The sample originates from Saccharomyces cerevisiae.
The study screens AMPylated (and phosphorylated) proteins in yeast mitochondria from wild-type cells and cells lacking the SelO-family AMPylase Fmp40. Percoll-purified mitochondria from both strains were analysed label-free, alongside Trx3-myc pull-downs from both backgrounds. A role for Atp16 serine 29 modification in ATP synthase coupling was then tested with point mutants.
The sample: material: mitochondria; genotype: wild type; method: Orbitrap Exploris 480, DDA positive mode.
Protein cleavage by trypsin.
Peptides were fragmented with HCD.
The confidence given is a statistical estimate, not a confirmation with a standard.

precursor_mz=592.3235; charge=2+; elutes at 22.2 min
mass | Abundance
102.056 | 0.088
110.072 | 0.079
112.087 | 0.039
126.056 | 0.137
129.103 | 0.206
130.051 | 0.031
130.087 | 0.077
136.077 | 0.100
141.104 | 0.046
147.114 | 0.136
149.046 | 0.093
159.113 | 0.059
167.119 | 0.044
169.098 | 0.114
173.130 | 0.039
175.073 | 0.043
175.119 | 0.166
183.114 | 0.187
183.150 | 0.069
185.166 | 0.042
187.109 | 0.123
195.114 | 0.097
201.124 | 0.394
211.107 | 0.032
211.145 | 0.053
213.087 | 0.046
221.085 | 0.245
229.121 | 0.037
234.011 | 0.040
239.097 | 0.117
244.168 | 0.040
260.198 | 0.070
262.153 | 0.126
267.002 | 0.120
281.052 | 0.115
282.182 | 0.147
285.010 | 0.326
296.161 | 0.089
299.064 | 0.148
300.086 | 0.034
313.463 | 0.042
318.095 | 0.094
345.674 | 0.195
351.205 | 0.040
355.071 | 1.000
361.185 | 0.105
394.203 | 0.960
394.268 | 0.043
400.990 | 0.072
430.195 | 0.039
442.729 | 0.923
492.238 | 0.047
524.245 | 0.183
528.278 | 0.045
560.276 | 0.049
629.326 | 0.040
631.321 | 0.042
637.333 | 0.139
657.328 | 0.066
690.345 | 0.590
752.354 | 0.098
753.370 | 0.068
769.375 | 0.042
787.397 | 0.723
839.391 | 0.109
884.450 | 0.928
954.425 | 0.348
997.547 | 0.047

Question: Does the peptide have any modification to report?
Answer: Modifications to report: none.

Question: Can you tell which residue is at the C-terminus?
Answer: R, arginine.

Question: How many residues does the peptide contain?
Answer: 11 residues in total.

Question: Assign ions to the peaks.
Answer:
ion	m/z
y1	175.119
y2	262.153
y4	492.238
y6	690.345
y6^2	345.674
y7	787.397
y7^2	394.203
y8	884.450
y8^2	442.729
y9	997.547
b2	187.109
y7-18	769.375
b2-18	169.098
b3-18	282.182
a2	159.113
internal PP-28	167.119
internal SL-28	173.130
internal SL-18	183.114
internal LP-28	183.150
internal PP	195.114
internal SL	201.124
internal LP	211.145
internal PPT	296.161
immonium E	102.056
immonium R-17	112.087

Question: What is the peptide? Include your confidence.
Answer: VSLPPPTTESR
How sure: 99%
Next best: none in contention